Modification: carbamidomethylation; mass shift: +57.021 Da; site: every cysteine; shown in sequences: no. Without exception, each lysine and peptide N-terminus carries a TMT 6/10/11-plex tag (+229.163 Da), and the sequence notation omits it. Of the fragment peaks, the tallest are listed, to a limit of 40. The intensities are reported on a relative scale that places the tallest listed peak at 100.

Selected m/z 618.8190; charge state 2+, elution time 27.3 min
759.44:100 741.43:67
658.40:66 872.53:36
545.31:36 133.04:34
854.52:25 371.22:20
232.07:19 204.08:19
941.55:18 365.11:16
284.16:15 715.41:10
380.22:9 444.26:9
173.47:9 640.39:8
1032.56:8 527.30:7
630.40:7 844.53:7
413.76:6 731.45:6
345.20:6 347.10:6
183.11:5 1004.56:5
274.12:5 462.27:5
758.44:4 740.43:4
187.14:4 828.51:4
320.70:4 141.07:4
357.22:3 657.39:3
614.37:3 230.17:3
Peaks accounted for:
- 133.04: immonium C(cam)
- 204.08: int. CA-28
- 230.17: whole tag
- 232.07: int. CA
- 274.12: int. LC
- 345.20: b1
- 347.10: y3-18
- 365.11: y3
- 444.26: b2
- 527.30: b3-18
- 545.31: b3
- 630.40: a4
- 640.39: b4-18
- 658.40: b4
- 731.45: a5
- 741.43: b5-18
- 759.44: b5
- 844.53: a6
- 854.52: b6-18
- 872.53: b6
- 1004.56: a7
- 1032.56: b7
Best candidate: DVTLTLCAD [very high]
Monoisotopic mass: 1235.6270 Da; Mass error: -2.9 ppm; Explained intensity: 79%; Protein match: Bys1 family protein (CTHT_0027570, G0S763); Protein's organism: Chaetomium thermophilum; Order not shown by the fragments: A8-D9

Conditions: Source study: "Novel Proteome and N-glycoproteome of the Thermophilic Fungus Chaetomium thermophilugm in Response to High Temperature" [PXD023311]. The sample originates from Thermochaetoides thermophila. Sample conditions: strain: CGMCC 3.17990; material: mycelium; medium: CCM medium; time: 3 days growth; temperature: 30, 50 and 55 °C mixed in one TMT set; fraction: 7. The digesting enzyme was trypsin. Recorded with HCD fragmentation (instrument: Q Exactive Plus).